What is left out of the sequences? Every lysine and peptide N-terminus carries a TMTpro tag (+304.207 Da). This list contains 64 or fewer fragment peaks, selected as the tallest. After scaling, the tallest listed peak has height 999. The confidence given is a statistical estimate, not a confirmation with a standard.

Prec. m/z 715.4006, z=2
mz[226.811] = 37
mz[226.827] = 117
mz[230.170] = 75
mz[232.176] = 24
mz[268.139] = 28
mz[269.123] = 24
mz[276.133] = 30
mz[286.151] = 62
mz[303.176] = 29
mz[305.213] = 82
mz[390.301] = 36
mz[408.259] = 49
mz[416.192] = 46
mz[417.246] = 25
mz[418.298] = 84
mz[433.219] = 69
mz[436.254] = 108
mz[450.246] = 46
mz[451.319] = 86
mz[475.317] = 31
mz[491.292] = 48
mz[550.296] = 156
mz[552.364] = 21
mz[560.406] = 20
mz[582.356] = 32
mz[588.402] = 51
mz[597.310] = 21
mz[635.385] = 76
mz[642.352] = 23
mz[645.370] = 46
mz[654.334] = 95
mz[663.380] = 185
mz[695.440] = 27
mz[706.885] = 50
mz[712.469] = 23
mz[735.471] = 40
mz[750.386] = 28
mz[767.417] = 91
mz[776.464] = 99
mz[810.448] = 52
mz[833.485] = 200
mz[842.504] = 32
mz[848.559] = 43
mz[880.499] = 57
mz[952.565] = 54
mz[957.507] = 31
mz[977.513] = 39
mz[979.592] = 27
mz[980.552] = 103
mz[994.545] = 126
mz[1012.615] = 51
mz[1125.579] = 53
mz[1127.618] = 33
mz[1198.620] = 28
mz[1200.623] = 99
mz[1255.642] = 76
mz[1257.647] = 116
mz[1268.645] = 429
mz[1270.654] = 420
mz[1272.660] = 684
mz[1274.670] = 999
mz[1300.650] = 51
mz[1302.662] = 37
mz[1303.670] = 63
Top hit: MNILGFFQR
Estimated confidence: almost certain, 99%
Monoisotopic mass: 1428.7872 Da | Cleavages seen: 7 of 8 | Neutral mass: 1428.787 Da | Order not shown by the fragments: Q8-R9
Peak assignments: {"286.151": "y2-NH3+", "303.176": "y2+", "305.213": "intact tag", "408.259": "a1+", "433.219": "y3-NH3+", "436.254": "b1+", "450.246": "y3+", "550.296": "b2+", "597.310": "y4+", "635.385": "a3+", "645.370": "b3-H2O+", "654.334": "y5+", "663.380": "b3+", "706.885": "precursor-NH3++", "750.386": "y6-NH3+", "767.417": "y6+", "776.464": "b4+", "833.485": "b5+", "880.499": "y7+", "977.513": "y8-NH3+", "980.552": "b6+", "994.545": "y8+", "1127.618": "b7+"}

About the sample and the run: Digested with trypsin. MS instrument: Orbitrap Fusion Lumos.